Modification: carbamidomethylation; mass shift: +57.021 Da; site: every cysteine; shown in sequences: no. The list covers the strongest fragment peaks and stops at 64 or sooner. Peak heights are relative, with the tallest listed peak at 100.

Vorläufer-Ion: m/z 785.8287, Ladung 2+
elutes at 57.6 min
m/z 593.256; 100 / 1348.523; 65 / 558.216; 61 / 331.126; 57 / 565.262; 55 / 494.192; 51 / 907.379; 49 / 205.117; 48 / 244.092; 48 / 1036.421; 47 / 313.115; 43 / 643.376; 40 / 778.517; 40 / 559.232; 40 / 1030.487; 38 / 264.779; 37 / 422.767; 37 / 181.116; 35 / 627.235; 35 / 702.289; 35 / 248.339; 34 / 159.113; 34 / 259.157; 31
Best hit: YSENVEGQENESVS
Assignment confidence: 0.90
Mods: none | Molecular formula: C63H95N17O30 | Monoisotopic mass: 1569.6431 Da | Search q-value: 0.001 | Protein: Polysaccharide chain length determinant N-terminal domain-containing protein (aq_506, O66795) | Protein positions: 420-433 | Organism: Aquifex aeolicus | Observed mass: 1569.643 Da
What each peak is: 205.117 y2+; 494.192 b4+; 593.256 b5+; 907.379 b8+; 1036.421 b9+; 1348.523 b12-H2O+; 565.262 a5+; 313.115 int(SEN-H2O); 331.126 int(SEN)

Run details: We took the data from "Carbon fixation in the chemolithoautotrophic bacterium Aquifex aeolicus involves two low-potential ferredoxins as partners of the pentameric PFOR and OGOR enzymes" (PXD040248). Sample: Aquifex aeolicus. Conditions of this sample: strain: VF5; material: cells; medium: SME mineral medium with thiosulfate under H2/CO2; time: late exponential phase; extract: total protein extract (5% SDS), S-Trap digestion. Digestion: trypsin. Instrument: Q Exactive; fragmentation: HCD.